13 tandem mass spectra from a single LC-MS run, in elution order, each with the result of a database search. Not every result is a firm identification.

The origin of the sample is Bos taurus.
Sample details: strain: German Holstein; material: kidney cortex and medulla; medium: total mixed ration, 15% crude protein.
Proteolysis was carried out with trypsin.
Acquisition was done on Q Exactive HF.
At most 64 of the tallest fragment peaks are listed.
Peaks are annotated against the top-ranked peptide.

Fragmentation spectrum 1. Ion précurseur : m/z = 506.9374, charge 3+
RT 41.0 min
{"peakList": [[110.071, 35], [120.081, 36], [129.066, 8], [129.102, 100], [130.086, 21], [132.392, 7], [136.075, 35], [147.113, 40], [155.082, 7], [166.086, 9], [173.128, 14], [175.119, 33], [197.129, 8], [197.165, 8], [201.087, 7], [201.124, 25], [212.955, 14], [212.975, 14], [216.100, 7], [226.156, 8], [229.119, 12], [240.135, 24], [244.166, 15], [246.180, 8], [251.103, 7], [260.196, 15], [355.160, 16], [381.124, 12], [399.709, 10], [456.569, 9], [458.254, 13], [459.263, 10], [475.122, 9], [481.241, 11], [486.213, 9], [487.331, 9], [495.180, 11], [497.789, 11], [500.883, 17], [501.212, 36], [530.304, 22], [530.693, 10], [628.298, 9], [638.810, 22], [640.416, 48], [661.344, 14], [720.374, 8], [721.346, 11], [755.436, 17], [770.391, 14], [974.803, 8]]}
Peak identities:
129.10 y1-H2O
147.11 y1
136.08 immonium Y
110.07 immonium H
638.81 y11^2+
130.09 y1-NH3
481.24 y8^2+
399.71 y7^2+
Match: KISLDYHEIQGSK as its M+1 isotope
Match confidence: 90%
Modifications: none; Measured neutral mass: 1517.790 Da (M+1 peak)

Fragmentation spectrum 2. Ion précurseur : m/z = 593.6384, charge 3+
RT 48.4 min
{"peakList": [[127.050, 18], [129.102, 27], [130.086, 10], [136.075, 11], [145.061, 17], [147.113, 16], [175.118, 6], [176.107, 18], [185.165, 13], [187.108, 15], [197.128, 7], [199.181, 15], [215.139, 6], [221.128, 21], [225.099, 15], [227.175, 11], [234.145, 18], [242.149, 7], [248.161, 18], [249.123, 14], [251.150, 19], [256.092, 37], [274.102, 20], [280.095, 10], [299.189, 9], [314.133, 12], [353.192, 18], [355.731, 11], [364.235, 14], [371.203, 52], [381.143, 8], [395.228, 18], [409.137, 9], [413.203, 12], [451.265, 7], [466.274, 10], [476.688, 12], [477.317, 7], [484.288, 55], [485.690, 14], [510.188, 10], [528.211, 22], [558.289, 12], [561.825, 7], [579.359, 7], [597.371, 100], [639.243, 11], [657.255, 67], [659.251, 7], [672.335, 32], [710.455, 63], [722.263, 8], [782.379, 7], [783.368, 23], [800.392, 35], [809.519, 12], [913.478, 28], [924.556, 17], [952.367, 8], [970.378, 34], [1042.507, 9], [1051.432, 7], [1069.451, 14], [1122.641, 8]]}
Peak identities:
597.37 y5
657.26 b5
710.46 y6
484.29 y4
371.20 y3
256.09 b4-NH3^2+
970.38 b8
129.10 y1-H2O
528.21 b4
221.13 a2
251.15 int. IH
234.15 y2
353.19 y3-H2O
924.56 y8
147.11 y1
199.18 int. II-CO
225.10 int. HS
485.69 b8^2+
1069.45 b9
364.24 int. IIH
249.12 b2
413.20 int. PTDV
314.13 int. PTD
809.52 y7
476.69 b8-H2O^2+
639.24 b5-H2O
227.18 int. II
355.73 y6^2+
130.09 y1-NH3
280.10 int. C(+47.98)K
466.27 y4-H2O
510.19 int. TC(+47.98)KE
409.14 int. C(+47.98)KE
299.19 y5^2+
952.37 b8-H2O
381.14 int. TC(+47.98)K
1122.64 y10
561.83 y10^2+
1051.43 b9-H2O
579.36 y5-H2O
451.27 int. IIHS
477.32 int. IIIH
Match: FTC(+47.98)KEPTDVIIIHSK
Match confidence: 90%
Modifications: trioxidation on C3; Measured neutral mass: 1777.893 Da

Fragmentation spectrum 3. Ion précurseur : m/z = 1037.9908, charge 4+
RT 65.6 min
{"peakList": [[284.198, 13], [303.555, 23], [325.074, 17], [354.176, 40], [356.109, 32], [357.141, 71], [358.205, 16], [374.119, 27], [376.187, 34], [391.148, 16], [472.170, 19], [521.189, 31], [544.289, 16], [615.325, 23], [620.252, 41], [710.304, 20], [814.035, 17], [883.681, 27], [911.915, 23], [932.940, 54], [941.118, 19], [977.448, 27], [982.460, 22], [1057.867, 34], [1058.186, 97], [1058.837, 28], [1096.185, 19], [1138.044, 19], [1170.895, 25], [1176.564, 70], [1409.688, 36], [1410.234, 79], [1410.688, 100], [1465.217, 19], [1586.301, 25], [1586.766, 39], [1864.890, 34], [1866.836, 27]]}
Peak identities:
357.14 int. DPGS
1176.56 y32^3+
932.94 y16^2+
620.25 b5
354.18 int. PQQ
1409.69 y25^2+
376.19 b3
1057.87 y28^3+
1864.89 y16
356.11 int. EED-H2O
521.19 int. FEED
374.12 int. EED
1586.30 y28^2+
615.33 y5
982.46 y17^2+
1096.19 y29^3+
1465.22 y26-NH3^2+
358.21 y3
544.29 y4
Match: VFEEDPGSDPQQPTFSLTAHVPQAHSQDVNC(+71.04)VAWNPK as its M+2 isotope
Match confidence: 80%
Measured neutral mass: 4147.934 Da (M+2 peak)

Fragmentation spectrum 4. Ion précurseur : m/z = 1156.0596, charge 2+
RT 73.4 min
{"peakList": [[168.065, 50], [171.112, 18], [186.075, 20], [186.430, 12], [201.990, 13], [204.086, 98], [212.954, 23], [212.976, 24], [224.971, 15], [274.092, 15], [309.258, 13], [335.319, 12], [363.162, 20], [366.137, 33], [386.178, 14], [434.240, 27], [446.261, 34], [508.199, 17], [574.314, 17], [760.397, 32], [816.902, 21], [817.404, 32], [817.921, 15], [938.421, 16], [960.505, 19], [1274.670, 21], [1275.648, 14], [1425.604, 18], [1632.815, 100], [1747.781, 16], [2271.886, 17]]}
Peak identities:
1632.82 y15
446.26 y4
817.40 y15^2+ 13C
760.40 y6
1274.67 y12
816.90 y15^2+
960.51 y8
171.11 b2
574.31 y5
386.18 int. WQA
Match: AVAGYTDPC(+71.04)SGGSLSLWQAVEK as its M+1 isotope
Match confidence: 90%
Modifications: propionamide on C9; Measured neutral mass: 2310.105 Da (M+1 peak)

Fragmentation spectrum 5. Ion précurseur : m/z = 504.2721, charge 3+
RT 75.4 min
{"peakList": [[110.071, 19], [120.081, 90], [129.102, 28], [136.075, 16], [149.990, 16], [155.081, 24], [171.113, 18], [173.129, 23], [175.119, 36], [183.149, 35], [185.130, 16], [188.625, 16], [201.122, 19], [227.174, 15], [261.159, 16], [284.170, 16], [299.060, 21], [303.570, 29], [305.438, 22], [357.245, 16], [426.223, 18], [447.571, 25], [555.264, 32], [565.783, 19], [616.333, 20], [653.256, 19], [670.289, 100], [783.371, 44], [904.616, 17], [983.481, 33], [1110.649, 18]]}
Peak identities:
670.29 y5
120.08 immonium F
783.37 y6
175.12 y1
983.48 y8
555.26 y4
447.57 y11^3+
155.08 int. GP
173.13 int. SL-CO
653.26 y5-NH3
201.12 int. SL
110.07 immonium H
565.78 y9^2+
426.22 y3
171.11 b2
261.16 int. LF
227.17 int. LL
Match: LGPLFSLLN(+0.98)ENHR
Match confidence: 99%
Modifications: deamidation on N9; Measured neutral mass: 1509.794 Da

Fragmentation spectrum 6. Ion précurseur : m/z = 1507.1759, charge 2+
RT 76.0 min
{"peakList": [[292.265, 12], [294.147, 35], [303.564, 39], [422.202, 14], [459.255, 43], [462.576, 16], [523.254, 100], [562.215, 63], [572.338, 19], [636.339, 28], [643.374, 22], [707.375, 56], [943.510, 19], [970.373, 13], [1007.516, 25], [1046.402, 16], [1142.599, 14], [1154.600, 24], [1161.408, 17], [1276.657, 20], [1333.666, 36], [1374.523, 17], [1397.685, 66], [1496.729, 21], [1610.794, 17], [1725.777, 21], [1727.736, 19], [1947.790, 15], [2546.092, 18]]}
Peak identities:
523.25 y4
1397.69 y13
562.22 int. PEGYD
707.38 y6
459.26 y4-CH4SO
1333.67 y13-CH4SO
294.15 y2
636.34 y5
1007.52 y9
1154.60 y10
643.37 y6-CH4SO
1725.78 y16
1496.73 y14
1276.66 y12-CH4SO
572.34 y5-CH4SO
1610.79 y15
422.20 y3
Match: VAAPEGYDC(+71.04)YFDNVGGEFSNVAITQM(+15.99)K as its M+1 isotope
Match confidence: 90%
Modifications: propionamide on C9 and oxidation on M26; Measured neutral mass: 3012.337 Da (M+1 peak)

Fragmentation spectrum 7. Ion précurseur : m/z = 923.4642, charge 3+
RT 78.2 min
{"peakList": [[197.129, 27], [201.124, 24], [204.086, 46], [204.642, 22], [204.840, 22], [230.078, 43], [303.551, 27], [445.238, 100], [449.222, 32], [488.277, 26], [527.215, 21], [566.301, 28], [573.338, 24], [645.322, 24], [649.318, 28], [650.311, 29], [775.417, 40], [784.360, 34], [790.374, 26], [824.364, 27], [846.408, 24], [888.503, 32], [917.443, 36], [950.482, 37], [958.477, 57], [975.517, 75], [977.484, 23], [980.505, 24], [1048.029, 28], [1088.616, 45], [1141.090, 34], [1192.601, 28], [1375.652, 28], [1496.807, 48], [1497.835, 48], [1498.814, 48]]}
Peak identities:
445.24 y4
1496.81 y14
1088.62 y10
230.08 b2
775.42 y7
888.50 y8
488.28 y9^2+
573.34 y5
Match: DNSGLSMESIHVPDPVISIAMKPSNK as its M+2 isotope
Match confidence: 90%
Modifications: none; Measured neutral mass: 2767.371 Da (M+2 peak)

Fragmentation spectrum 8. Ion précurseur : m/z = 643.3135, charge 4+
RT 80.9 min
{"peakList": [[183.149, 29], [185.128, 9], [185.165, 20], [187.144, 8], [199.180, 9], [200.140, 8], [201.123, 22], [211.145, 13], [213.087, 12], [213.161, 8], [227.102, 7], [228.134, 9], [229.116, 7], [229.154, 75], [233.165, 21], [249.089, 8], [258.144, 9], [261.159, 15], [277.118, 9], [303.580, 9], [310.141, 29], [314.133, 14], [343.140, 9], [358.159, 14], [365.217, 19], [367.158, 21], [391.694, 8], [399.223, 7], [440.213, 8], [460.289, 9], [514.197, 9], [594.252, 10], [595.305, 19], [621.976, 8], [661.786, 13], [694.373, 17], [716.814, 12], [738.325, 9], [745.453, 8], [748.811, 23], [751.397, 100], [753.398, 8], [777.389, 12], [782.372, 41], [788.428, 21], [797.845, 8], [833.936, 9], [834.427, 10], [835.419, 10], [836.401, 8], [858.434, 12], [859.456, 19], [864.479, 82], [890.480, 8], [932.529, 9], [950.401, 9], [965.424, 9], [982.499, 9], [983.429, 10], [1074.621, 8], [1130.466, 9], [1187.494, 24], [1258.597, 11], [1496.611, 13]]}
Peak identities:
751.40 y7
864.48 y8
310.14 int. PPD
1187.49 b10
748.81 b13^2+
367.16 int. GPPD
365.22 y3
595.31 y5
694.37 y6
1496.61 b13
983.43 b8
594.25 b10^2+
1130.47 b9
258.14 int. GVT
965.42 b8-H2O
343.14 b3-H2O
1074.62 y10
Match: SSWWAHVEM(+15.99)GPPDPILGVTEAFK
Match confidence: 90%
Modifications: oxidation on M9; Measured neutral mass: 2569.225 Da

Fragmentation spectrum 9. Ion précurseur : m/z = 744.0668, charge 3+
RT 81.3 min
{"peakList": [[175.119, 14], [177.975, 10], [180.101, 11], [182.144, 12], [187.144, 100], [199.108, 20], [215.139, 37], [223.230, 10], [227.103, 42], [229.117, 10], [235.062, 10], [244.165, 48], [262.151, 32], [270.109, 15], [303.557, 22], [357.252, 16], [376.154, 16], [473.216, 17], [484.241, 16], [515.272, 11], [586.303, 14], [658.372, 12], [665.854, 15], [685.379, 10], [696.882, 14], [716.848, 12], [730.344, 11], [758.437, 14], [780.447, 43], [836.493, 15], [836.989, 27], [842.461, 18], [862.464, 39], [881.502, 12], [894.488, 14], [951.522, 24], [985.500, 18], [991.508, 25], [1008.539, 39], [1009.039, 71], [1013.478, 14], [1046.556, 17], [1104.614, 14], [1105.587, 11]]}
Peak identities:
244.17 y2
780.45 b7-H2O
862.46 y8
991.51 y9
473.22 b4
357.25 y3
665.85 y12^2+
1104.61 y10
586.30 b5
881.50 b8-H2O
685.38 b6
Match: LGC(+71.04)QIVLTPELEGAEFTLPK as its M+1 isotope
Match confidence: 90%
Modifications: propionamide on C3; Measured neutral mass: 2229.179 Da (M+1 peak)

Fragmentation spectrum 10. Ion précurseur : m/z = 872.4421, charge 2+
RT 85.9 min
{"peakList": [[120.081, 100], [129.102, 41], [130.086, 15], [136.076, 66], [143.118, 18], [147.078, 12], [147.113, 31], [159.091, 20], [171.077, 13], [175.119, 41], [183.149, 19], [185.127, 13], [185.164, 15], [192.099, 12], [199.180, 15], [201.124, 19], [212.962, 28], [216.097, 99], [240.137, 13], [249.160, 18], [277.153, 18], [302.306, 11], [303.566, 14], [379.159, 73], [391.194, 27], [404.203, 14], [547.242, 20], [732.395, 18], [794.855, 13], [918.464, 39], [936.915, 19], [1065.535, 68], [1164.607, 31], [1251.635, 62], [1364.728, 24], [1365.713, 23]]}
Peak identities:
120.08 immonium F
216.10 b2
379.16 b3
1065.54 y8
136.08 immonium Y
1251.64 y10
175.12 y1
918.46 y7
1164.61 y9
391.19 y3
1364.73 y11
159.09 immonium W
201.12 int. LS
732.40 y6
277.15 int. YL
249.16 int. YL-CO
Match: TNYLSVFWEVLSER as its M+1 isotope
Match confidence: 99%
Modifications: none; Measured neutral mass: 1742.870 Da (M+1 peak)

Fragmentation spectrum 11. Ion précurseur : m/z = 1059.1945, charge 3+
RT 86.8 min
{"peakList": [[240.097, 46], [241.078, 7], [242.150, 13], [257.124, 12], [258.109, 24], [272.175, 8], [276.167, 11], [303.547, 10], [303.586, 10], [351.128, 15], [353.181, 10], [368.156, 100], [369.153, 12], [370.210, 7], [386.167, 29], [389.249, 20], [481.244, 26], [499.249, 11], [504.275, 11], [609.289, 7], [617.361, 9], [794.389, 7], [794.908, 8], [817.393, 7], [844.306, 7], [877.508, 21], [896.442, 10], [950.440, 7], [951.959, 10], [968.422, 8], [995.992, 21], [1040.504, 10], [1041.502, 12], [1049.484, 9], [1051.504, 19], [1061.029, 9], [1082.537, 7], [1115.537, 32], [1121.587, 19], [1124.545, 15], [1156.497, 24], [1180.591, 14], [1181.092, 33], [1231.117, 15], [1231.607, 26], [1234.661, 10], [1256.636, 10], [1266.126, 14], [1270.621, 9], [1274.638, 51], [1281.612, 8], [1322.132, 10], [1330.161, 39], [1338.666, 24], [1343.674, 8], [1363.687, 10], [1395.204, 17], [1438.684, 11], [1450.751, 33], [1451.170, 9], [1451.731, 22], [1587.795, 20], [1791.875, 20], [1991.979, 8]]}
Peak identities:
368.16 b3-H2O
1274.64 y22^2+
240.10 b2-H2O
1330.16 y23-NH3^2+
1181.09 y20^2+ 13C
1450.75 y12
1115.54 y19-NH3^2+
386.17 b3
481.24 b4-H2O
1338.67 y23^2+
258.11 b2
995.99 y17^2+
877.51 y7
389.25 y3
1791.88 y15
1587.80 b14
1121.59 y9
1051.50 y18-NH3^2+
1395.20 y24^2+
1231.12 y21^2+
1266.13 y22-NH3^2+
1180.59 y20^2+
242.15 int. QL
257.12 int. QQ
504.28 y4
499.25 b4
276.17 y2
1234.66 y10
951.96 y16-NH3^2+
1363.69 y11
896.44 y15^2+
617.36 y5
1270.62 b22-H2O^2+
370.21 int. QQL
794.39 y13^2+
609.29 b5-H2O
241.08 b2-NH3
Match: EQQLQSTLQQAQGFHSEIEDFLLDLTR as its M+1 isotope
Match confidence: 99%
Modifications: none; Measured neutral mass: 3174.562 Da (M+1 peak)

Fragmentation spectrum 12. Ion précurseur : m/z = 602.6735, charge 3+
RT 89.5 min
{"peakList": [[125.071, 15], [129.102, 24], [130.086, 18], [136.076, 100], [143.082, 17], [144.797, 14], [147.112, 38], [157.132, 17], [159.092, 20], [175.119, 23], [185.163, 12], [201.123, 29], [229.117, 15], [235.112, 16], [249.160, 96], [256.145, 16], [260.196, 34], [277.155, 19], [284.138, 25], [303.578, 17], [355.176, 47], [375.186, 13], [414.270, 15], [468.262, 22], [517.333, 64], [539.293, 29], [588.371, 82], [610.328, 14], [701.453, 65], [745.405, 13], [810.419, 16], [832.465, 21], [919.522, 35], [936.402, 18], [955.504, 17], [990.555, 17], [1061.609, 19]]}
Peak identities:
136.08 immonium Y
249.16 a2
588.37 y6
701.45 y7
517.33 y5
355.18 int. PWA
147.11 y1
919.52 y9
260.20 y2
539.29 int. PWALA
201.12 int. SL
284.14 int. PW
129.10 y1-H2O
468.26 int. LPWA
159.09 immonium W
1061.61 y11
277.16 b2
130.09 y1-NH3
143.08 int. AA
990.56 y10
955.50 b9-H2O
256.15 int. PW-CO
610.33 int. PWALAA
Match: YLPWALAASMLAGSLLK as its M+1 isotope
Match confidence: 99%
Modifications: none; Measured neutral mass: 1804.999 Da (M+1 peak)

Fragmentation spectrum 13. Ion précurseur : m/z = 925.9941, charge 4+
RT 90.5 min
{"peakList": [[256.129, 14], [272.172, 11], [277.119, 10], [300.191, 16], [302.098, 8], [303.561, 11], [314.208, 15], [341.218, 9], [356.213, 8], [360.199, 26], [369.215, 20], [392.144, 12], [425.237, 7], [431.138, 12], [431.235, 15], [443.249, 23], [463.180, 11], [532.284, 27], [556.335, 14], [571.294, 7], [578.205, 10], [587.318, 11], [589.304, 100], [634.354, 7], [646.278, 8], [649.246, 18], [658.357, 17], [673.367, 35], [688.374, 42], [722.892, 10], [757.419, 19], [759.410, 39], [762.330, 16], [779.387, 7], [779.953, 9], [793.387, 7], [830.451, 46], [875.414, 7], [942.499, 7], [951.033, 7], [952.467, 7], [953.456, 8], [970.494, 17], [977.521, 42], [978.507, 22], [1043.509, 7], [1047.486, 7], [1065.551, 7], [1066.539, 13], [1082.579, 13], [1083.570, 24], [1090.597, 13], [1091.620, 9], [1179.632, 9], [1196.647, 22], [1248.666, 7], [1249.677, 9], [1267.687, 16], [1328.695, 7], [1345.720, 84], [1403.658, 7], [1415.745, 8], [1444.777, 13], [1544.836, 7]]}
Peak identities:
589.30 y6
1345.72 y14
830.45 y9
688.37 y7
977.52 y10
759.41 y8
673.37 y14^2+
532.28 y5
360.20 y3
1083.57 b11
443.25 b4
1196.65 b12
369.22 int. PSAL
970.49 b10
1267.69 b13
300.19 int. SLV
314.21 b3
431.24 y4
556.34 b5
256.13 int. PSA
1444.78 y15
1090.60 y11
1066.54 b11-NH3
392.14 int. FED
431.14 int. EDAD
463.18 int. AFED
587.32 int. PSALFA
277.12 int. FE
722.89 y15^2+
1179.63 b12-NH3
1249.68 b13-H2O
953.46 b10-NH3
302.10 int. DAD
952.47 b10-H2O
571.29 y6-H2O
1065.55 b11-H2O
425.24 b4-H2O
1328.70 y14-NH3
1248.67 y13
Match: SLLELGGN(+0.98)NAIIAFEDADLSLVVPSALFAAVGTAGQR
Match confidence: 55%
Lower-ranked matches: SLLELGGNN(+0.98)AIIAFEDADLSLVVPSALFAAVGTAGQR, 40%
Measured neutral mass: 3699.947 Da